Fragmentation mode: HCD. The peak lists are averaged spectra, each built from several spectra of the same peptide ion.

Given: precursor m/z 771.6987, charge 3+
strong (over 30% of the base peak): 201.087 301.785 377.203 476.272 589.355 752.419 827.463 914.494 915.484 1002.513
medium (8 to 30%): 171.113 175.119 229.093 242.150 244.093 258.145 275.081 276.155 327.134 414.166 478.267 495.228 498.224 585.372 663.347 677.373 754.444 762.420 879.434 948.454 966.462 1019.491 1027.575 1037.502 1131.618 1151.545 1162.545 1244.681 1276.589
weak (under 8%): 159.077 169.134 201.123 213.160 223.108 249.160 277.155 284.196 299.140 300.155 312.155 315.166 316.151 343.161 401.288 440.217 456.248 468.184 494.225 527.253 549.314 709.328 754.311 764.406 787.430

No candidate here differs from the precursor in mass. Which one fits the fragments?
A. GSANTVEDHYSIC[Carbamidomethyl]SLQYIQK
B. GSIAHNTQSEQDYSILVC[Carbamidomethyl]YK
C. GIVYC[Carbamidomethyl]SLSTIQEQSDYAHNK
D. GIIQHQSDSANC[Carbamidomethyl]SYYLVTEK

The peptide is GIIQHQSDSANC[Carbamidomethyl]SYYLVTEK (D). Match counts for b and y ions: 1 for A, 2 for B, 1 for C and 19 for D.

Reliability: near certain
Marked peaks: 377.203 (y3); 752.419 (y6); 1002.513 (y8); 915.484 (y7); 589.355 (y5); 476.272 (y4); 1037.502 (b10); 1162.545 (y9); 966.462 (b9); 1151.545 (b11); 879.434 (b8); 258.145 (y2-H2O); 276.155 (y2); 1276.589 (y10); 171.113 (b2); 677.373 (b6); 948.454 (b9-H2O); 275.081 (int(NC[Carbamidomethyl])); 242.150 (int(IQ)); 414.166 (int(SYY)); 327.134 (int(YY)); 284.196 (b3); 549.314 (b5); 468.184 (int(HQSD)); 764.406 (b7); 201.123 (int(VT)); 213.160 (int(LV)); 440.217 (b8 2+); 527.253 (int(SYYL)); 249.160 (int(YL-CO)); 299.140 (int(YY-CO)); 277.155 (int(YL)); 159.077 (int(SA))